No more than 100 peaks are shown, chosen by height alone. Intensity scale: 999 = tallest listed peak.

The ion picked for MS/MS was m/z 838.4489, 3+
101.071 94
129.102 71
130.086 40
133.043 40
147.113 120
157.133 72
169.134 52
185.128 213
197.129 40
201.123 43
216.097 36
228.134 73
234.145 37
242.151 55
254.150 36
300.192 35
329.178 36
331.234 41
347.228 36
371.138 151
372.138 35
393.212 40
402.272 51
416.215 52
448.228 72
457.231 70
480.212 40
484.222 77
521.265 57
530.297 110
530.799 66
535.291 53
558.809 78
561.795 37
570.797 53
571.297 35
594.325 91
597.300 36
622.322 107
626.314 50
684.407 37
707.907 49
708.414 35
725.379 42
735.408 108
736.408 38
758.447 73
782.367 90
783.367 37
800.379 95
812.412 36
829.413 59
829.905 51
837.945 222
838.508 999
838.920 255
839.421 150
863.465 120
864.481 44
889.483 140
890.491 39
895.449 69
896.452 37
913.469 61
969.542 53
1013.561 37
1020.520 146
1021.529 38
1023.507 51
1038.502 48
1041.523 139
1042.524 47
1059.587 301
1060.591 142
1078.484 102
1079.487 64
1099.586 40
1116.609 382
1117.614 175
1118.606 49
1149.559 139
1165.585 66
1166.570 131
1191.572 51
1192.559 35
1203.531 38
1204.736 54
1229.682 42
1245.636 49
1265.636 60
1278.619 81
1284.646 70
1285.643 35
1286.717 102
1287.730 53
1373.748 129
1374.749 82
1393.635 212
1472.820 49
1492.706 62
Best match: QSISPEGTIQVSGLGPVQLSGMTVK (0.99)
Molecular formula: C108H185N29O37S | Order taken from the database: Q1-S2, P5-T8, P16-V17, G21-M22, T23-V24
Peaks accounted for: 147.113 = y(1)+, 347.228 = y(3)+, 535.291 = y(5)+, 622.322 = y(6)+, 735.408 = y(7)+, 863.465 = y(8)+, 1059.587 = y(10)+, 530.297 = y(10)++, 1116.609 = y(11)+, 558.809 = y(11)++, 1229.682 = y(12)+, 1286.717 = y(13)+, 1373.748 = y(14)+, 1472.820 = y(15)+, 216.097 = b(2)+, 329.178 = b(3)+, 416.215 = b(4)+, 800.379 = b(8)+, 913.469 = b(9)+, 1041.523 = b(10)+, 1284.646 = b(13)+, 129.102 = y(1)-H2O+, 130.086 = y(1)-NH3+, 1099.586 = y(11)-NH3+, 782.367 = b(8)-H2O+, 895.449 = b(9)-H2O+, 1023.507 = b(10)-H2O+, 101.071 = a(1)+, 169.134 = internal-PV-CO, 197.129 = internal-PV, 201.123 = internal-SI, 228.134 = internal-QV, 242.151 = internal-IQ, 254.150 = internal-GPV, 626.314 = internal-PEGTIQ, 530.799 = y(10)++ isotope, 736.408 = y(7)+ isotope, 783.367 = b(8)-H2O+ isotope, 896.452 = b(9)-H2O+ isotope, 1042.524 = b(10)+ isotope, 1060.591 = y(10)+ isotope, 1117.614 = y(11)+ isotope, 1285.643 = b(13)+ isotope, 1287.730 = y(13)+ isotope, 1374.749 = y(14)+ isotope
Likely also present: LAVDEEMMNEIAAIK, 2+, precursor 838.91. Ions: 185.128 = b(2)+, 331.234 = y(3)+, 402.272 = y(4)+, 889.483 = y(8)+, 1020.520 = y(9)+, 1149.559 = y(10)+, 1393.635 = y(12)+, 1492.706 = y(13)+

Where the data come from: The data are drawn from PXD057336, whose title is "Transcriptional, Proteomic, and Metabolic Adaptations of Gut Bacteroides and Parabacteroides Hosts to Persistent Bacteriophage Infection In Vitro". enzyme=trypsin. Measured on Orbitrap Exploris 480 (HCD).